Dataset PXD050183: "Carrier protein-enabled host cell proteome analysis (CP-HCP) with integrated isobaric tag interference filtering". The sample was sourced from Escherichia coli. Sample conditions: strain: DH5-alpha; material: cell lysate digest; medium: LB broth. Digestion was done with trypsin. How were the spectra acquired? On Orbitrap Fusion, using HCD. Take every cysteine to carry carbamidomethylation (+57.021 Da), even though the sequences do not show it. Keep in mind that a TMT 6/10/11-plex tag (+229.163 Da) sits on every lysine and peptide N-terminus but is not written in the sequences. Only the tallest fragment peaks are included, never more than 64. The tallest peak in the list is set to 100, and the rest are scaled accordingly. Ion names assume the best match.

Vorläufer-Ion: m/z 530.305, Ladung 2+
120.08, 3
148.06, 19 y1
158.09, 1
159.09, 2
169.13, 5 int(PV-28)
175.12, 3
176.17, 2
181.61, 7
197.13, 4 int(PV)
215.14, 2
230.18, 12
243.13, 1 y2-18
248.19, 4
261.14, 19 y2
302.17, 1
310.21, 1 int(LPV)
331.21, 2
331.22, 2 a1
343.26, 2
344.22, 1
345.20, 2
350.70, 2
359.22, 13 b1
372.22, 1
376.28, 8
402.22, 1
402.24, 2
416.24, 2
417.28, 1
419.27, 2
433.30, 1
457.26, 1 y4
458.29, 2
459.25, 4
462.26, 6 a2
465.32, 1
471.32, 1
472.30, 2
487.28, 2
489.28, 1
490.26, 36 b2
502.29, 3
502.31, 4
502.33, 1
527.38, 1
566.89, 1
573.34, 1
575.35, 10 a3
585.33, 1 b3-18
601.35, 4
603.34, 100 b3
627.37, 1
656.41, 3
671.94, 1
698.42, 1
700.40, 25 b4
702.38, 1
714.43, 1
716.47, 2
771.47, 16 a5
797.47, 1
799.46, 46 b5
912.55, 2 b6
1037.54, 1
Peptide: EMLPVLE
Reliability: 98%
Share of listed intensity explained: 74%; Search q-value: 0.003; Source protein: Chaperonin GroEL (groEL, P0A6F7); Location: 232-238; Organism: Escherichia coli; Stretches of unproven order: none